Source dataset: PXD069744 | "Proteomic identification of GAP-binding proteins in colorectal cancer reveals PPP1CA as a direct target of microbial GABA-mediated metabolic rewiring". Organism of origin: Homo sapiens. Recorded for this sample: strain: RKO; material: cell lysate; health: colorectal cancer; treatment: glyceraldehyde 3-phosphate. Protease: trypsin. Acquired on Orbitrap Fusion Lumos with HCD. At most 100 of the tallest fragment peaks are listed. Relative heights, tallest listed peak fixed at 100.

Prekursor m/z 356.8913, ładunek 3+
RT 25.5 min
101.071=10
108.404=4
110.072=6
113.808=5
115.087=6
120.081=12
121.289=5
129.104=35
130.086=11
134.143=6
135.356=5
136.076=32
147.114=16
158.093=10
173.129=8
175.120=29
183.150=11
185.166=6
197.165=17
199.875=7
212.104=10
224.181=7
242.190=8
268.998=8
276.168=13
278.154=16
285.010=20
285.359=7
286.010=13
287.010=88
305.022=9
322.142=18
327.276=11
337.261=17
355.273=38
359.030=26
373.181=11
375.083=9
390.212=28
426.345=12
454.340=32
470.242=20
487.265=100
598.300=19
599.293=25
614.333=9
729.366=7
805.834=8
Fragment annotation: imm(Q) at 101.071; y1-NH3 at 158.093; y1 at 175.120; int PN at 212.104; b2-H2O at 224.181; b2 at 242.190; y2 at 276.168; a3 at 327.276; b3-H2O at 337.261; b3 at 355.273; y3-NH3 at 373.181; y3 at 390.212; a4 at 426.345; b4 at 454.340; y4-NH3 at 470.242; y4 at 487.265; y5-NH3 at 598.300
ID: KLIVQPNTR (near certain)
Molecular formula: C47H85N15O13 | Precursor mass error: +6.5 ppm | Backbone bonds with an ion: 7 of 8 | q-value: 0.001 | Protein match: Dipeptidyl peptidase 3 (DPP3, Q9NY33) | Protein positions: 670-678 | Observed mass: 1067.652 Da | Residues the ladder does not order: K1-L2